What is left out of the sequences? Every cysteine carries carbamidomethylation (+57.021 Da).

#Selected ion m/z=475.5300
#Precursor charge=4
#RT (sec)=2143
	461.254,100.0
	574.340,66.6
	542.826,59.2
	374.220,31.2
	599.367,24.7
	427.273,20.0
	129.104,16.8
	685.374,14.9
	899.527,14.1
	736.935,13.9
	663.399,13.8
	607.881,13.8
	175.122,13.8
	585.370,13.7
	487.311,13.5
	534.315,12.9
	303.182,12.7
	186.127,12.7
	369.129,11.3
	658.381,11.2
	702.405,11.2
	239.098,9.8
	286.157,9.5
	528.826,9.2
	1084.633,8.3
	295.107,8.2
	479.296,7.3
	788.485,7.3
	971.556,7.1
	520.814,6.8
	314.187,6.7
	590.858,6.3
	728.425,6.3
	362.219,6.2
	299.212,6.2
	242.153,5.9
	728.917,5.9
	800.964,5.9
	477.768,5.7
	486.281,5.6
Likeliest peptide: IGKQPYRLQIQLSAQR 0.90
Explained intensity: 76%
Bonds covered: 10 of 15
Source protein: Protein LRATD2 (LRATD2, Q96KN1)
Residues: 223-238
Neutral mass: 1898.091 Da
Residues the ladder does not order: I1-K3, P5-R7, L8-Q9
Identified fragments: {"175.122": "y1", "186.127": "internal GK", "242.153": "internal LQ", "286.157": "y2-NH3", "299.212": "b3", "303.182": "y2", "314.187": "internal GKQ", "362.219": "b9^3+", "374.220": "y3", "427.273": "b4", "461.254": "y4", "528.826": "y9^2+", "534.315": "y13^3+", "542.826": "b9^2+", "574.340": "y5", "590.858": "b10-NH3^2+", "599.367": "b10^2+", "658.381": "internal PYRLQ", "663.399": "b11^2+", "685.374": "y6-NH3", "702.405": "y6", "728.425": "y12-NH3^2+", "736.935": "y12^2+", "800.964": "y13^2+"}

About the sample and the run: This sample is of Homo sapiens origin. Digestion: trypsin. Tandem mass spectra were obtained by HCD.